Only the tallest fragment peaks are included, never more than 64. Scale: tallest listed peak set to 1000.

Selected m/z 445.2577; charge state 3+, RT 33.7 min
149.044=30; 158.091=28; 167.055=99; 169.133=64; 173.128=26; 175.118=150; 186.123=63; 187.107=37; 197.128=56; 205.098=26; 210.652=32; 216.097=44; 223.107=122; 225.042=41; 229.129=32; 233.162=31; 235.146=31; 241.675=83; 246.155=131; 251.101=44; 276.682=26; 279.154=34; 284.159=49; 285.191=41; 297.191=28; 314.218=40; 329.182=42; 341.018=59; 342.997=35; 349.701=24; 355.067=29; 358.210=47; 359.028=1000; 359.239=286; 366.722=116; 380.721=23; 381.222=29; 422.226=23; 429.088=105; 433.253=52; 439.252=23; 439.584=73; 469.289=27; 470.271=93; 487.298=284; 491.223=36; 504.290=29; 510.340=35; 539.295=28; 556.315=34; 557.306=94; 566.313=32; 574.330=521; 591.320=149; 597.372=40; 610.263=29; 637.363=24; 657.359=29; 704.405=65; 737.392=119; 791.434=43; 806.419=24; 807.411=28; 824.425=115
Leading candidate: (cam)-KKPVSYSQLAR
How sure: leaning
Next best: K(cam)KPVSYSQLAR [doubtful]
These differ only in where the modification sits.
Measured neutral mass: 1332.751 Da
Assigned peaks for the first candidate: 574.33 -> y5 | 359.24 -> y3 | 487.30 -> y4 | 175.12 -> y1 | 246.16 -> y2 | 223.11 -> internal-SY-CO | 737.39 -> y6 | 824.43 -> y7 | 557.31 -> y5-NH3 | 470.27 -> y4-NH3 | 439.58 -> parent-NH3³⁺ | 169.13 -> internal-PV-CO | 186.12 -> b1 | 197.13 -> internal-PV | 284.16 -> internal-PVS | 216.10 -> internal-SQ | 251.10 -> internal-SY | 329.18 -> internal-SQL | 314.22 -> b2 | 597.37 -> b5 | 187.11 -> internal-VS | 510.34 -> b4 | 556.32 -> y5-H2O | 279.15 -> y5-NH3²⁺ | 566.31 -> y10-NH3²⁺ | 229.13 -> y2-NH3 | 158.09 -> y1-NH3 | 297.19 -> b2-NH3 | 469.29 -> y4-H2O | 806.42 -> y7-H2O | 439.25 -> parent-H2O³⁺ | 380.72 -> b6²⁺

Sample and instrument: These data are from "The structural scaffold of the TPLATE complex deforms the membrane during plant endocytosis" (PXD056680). The sample was taken from Arabidopsis thaliana. Digestion protease: trypsin.